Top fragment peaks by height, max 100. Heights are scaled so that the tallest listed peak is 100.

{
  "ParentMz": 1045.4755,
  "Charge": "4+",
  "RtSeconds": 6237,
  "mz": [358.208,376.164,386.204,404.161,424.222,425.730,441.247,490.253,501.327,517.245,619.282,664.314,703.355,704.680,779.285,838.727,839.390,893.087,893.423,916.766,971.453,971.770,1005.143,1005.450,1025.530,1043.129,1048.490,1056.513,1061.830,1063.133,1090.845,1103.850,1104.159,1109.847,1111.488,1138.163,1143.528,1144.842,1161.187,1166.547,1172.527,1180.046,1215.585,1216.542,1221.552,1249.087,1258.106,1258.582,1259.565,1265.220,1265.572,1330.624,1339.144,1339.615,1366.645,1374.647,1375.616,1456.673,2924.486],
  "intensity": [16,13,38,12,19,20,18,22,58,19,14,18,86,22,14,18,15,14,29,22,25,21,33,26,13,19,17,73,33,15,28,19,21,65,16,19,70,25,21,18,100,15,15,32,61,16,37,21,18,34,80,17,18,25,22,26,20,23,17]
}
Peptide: LSGQMFSTGSGNTYAYGVMDSGYRQDLSPEEAYDLGRR 90%
Calculated mass: 4177.8746 Da | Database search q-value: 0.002 | Measured neutral mass: 4177.873 Da | Order not shown by the fragments: L1-Q4, G11-Y14, G17-D20, S21-D26, L27-E30, A32-D34, L35-R38
Interpreted peaks: y4 (501.33); y7(2+) (425.73); y8(2+) (490.25); y12(2+) (703.36); y18(2+) (1056.51); y18(3+) (704.68); y22(3+) (838.73); y23(2+) (1339.14); y23(3+) (893.09); y24(2+) (1374.65); y24(3+) (916.77); y28(3+) (1061.83); y29(3+) (1090.85); y30(3+) (1109.85); y31(3+) (1143.53); y32(3+) (1172.53); y33(3+) (1221.55); y34(3+) (1265.22); b4 (386.20); b5 (517.25); b6 (664.31); y22-NH3(2+) (1249.09); y23-NH3(2+) (1330.62); a4 (358.21); internal SGQM (404.16); y23(3+) isotope (893.42)

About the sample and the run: Sample from Mus musculus. Digestion was done with trypsin. Acquisition: HCD on Orbitrap Exploris 480.